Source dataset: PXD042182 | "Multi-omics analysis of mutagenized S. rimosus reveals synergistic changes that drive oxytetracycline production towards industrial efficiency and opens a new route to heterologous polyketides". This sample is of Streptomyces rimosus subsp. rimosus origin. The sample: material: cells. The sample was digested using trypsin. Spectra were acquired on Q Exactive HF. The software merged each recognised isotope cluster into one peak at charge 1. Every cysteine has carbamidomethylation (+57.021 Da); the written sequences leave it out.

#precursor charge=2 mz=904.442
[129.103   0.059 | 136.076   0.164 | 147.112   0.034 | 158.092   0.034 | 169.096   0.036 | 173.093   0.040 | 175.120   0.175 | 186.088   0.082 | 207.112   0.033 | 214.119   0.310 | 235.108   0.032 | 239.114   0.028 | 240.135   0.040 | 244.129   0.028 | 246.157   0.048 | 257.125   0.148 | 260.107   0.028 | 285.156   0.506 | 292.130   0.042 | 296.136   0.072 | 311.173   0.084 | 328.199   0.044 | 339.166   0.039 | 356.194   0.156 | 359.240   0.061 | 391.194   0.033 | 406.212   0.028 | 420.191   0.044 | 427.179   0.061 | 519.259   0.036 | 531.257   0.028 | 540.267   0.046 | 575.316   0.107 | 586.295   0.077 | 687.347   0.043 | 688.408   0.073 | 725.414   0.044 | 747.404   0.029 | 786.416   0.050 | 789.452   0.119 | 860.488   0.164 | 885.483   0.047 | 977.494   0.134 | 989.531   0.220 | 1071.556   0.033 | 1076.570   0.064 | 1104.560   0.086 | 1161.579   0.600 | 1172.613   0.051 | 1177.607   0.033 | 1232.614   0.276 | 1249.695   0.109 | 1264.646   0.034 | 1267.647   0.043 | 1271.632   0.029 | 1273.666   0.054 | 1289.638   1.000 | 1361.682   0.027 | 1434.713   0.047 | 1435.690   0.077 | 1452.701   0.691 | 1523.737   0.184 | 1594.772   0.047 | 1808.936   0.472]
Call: VNAAYGAGDEATLSELAR
Assignment confidence: 99%
Close rivals: none found
PTMs: none | Share of listed intensity explained: 73% | Bond coverage: 15 of 17 | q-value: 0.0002 | From protein: J domain-containing protein (SRIMR7_19920, A0ABY3Z2D5) | Position in protein: 219-236 | Protein's organism: Streptomyces rimosus
Fragment ions:
[129.103   0.059 none | 136.076   0.164 immonium Y | 147.112   0.034 none | 158.092   0.034 y_1-NH3 | 169.096   0.036 none | 173.093   0.040 int AT | 175.120   0.175 y_1 | 186.088   0.082 int NA | 207.112   0.033 int AY-CO | 214.119   0.310 b_2 | 235.108   0.032 int AY | 239.114   0.028 none | 240.135   0.040 none | 244.129   0.028 none | 246.157   0.048 y_2 | 257.125   0.148 int NAA | 260.107   0.028 none | 285.156   0.506 b_3 | 292.130   0.042 int AYG | 296.136   0.072 none | 311.173   0.084 none | 328.199   0.044 a_4 | 339.166   0.039 b_4-NH3 | 356.194   0.156 b_4 | 359.240   0.061 y_3 | 391.194   0.033 none | 406.212   0.028 none | 420.191   0.044 int NAAY | 427.179   0.061 none | 519.259   0.036 b_5 | 531.257   0.028 none | 540.267   0.046 none | 575.316   0.107 y_5 | 586.295   0.077 none | 687.347   0.043 none | 688.408   0.073 y_6 | 725.414   0.044 none | 747.404   0.029 none | 786.416   0.050 none | 789.452   0.119 y_7 | 860.488   0.164 y_8 | 885.483   0.047 none | 977.494   0.134 none | 989.531   0.220 y_9 | 1071.556   0.033 none | 1076.570   0.064 none | 1104.560   0.086 y_10 | 1161.579   0.600 y_11 | 1172.613   0.051 none | 1177.607   0.033 none | 1232.614   0.276 y_12 | 1249.695   0.109 none | 1264.646   0.034 none | 1267.647   0.043 none | 1271.632   0.029 y_13-H2O | 1273.666   0.054 none | 1289.638   1.000 y_13 | 1361.682   0.027 none | 1434.713   0.047 none | 1435.690   0.077 none | 1452.701   0.691 y_14 | 1523.737   0.184 y_15 | 1594.772   0.047 y_16 | 1808.936   0.472 none]